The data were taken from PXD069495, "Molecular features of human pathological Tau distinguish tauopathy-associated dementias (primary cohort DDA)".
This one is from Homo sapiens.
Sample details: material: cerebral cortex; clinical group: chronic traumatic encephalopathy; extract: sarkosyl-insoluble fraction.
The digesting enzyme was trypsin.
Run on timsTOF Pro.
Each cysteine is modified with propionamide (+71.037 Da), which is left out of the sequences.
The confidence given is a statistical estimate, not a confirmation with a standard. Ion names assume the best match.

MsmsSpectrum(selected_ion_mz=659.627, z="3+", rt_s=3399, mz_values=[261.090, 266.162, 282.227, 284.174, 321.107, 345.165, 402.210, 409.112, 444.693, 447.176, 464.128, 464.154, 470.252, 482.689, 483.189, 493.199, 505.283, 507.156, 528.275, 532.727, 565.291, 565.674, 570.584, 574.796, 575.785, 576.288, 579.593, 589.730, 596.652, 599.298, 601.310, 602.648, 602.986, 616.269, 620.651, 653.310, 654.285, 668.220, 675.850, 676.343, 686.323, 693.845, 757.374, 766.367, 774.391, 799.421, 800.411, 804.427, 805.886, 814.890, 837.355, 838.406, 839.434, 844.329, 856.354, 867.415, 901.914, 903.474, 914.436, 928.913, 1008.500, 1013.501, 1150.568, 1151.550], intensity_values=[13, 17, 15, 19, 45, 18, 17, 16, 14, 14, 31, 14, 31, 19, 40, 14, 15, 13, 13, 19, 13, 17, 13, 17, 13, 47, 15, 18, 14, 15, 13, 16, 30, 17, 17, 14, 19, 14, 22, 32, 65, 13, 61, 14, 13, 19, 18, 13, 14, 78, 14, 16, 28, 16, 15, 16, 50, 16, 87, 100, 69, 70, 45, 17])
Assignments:
284.17 y2
470.25 y3
599.30 y4
686.32 y5
799.42 y6
914.44 y7
1013.50 y8
1150.57 y9
575.79 y9++
675.85 y11++
757.37 y12++
814.89 y13++
901.91 y14++
464.13 b3
482.69 b7++
589.73 b9++
266.16 y2-H2O
805.89 y13-H2O++
321.11 a2
Ranked matches:
1. CCDYSLHVDISEWHK [high]
Modifications: only the fixed ones
Molecular formula: C86H125N23O27S2
Theoretical neutral mass: 1975.8557 Da
Explained intensity: 44%
Backbone bonds with an ion: 12 of 14
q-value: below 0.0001
Protein's organism: Homo sapiens
Measured neutral mass: 1975.859 Da
Specificity: one end was not made by the enzyme